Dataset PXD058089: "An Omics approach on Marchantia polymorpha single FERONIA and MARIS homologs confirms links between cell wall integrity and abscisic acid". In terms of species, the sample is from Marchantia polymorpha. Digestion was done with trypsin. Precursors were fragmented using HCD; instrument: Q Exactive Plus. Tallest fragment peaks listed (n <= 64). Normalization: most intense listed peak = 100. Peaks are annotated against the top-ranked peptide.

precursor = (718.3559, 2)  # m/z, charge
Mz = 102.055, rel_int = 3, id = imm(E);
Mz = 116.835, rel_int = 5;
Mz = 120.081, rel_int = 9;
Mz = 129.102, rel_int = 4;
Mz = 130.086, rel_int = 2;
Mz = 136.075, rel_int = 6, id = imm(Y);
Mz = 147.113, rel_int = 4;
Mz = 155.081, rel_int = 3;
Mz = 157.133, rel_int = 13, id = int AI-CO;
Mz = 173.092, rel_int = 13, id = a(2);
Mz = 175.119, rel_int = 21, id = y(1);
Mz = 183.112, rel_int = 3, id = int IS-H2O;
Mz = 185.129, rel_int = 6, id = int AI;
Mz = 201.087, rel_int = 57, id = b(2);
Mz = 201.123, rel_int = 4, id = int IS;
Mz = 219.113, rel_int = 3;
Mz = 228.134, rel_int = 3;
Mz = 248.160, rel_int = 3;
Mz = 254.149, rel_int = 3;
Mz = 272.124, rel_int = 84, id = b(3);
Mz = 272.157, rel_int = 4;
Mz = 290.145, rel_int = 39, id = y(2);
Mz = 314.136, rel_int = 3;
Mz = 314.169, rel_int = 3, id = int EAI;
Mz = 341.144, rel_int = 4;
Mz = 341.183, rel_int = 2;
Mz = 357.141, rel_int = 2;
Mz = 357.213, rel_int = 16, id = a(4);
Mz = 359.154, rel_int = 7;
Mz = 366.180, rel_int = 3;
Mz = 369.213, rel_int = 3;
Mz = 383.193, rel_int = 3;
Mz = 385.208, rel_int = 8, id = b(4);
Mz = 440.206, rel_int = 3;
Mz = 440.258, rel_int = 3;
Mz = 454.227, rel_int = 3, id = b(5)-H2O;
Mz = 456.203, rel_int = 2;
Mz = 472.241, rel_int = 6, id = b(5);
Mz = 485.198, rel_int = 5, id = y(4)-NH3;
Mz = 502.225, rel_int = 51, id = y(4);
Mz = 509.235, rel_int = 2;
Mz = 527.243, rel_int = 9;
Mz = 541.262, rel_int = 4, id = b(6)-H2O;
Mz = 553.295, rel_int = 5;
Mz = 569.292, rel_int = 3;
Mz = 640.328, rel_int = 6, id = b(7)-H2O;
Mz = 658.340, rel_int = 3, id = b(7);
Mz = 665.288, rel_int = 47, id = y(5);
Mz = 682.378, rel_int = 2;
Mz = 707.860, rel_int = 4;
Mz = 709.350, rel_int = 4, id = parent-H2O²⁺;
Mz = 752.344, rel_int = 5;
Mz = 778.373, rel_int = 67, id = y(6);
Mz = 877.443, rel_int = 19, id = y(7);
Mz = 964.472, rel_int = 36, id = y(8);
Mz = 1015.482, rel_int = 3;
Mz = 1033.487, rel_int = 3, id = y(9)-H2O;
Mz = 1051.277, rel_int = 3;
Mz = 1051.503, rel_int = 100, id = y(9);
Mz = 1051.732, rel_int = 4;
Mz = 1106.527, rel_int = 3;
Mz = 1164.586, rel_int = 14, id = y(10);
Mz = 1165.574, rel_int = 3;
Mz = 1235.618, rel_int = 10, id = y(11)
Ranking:
- AEAISSVLYPDDR, 99%
Modifications: none
Elemental formula: C62H98N16O23
Mass error: -1.3 ppm
Share of listed intensity explained: 84%
Bond coverage: 10 of 12
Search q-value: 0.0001